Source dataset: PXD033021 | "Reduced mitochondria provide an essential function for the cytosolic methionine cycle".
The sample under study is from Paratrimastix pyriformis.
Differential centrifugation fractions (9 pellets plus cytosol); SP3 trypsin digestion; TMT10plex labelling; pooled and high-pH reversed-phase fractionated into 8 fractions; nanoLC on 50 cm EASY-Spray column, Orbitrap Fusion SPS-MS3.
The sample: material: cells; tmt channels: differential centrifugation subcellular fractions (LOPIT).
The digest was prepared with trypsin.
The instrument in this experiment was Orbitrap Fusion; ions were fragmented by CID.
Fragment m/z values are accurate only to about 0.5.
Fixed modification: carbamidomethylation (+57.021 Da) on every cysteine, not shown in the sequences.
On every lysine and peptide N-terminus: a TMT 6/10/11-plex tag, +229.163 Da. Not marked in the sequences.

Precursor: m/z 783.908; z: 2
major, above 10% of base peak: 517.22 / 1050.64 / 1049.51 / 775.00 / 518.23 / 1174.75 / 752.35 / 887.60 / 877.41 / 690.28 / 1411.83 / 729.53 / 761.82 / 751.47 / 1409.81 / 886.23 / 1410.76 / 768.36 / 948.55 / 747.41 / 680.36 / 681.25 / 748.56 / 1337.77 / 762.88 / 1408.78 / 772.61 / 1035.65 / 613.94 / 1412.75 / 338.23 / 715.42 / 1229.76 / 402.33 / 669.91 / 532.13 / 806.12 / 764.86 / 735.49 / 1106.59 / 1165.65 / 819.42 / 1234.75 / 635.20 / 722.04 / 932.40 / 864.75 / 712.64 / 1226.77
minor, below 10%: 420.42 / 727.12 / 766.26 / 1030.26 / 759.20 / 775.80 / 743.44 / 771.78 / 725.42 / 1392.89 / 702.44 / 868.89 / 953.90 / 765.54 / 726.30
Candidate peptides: {"YGGQLEASAQTGR": "very strong, 99%"}
Mods: only the fixed ones
Explained intensity: 20%
Bond coverage: 9 of 12
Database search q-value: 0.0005
From protein: DNA helicase (PAPYR_892, A0ABQ8UX00)
Location: 717-729
Protein's organism: Paratrimastix pyriformis
Precursor neutral mass: 1565.801 Da
Residues whose order the peaks leave open: G2-Q4, T11-G12
Peak identities: parent-H2O++ = 775.00, y12+ = 1174.75, b6+ = 877.41, y7+ = 690.28, b7+ = 948.55, b8+ = 1035.65, y5+ = 532.13, b9+ = 1106.59, y8+ = 819.42, b10+ = 1234.75, b4+ = 635.20, y9+ = 932.40, b12+ = 1392.89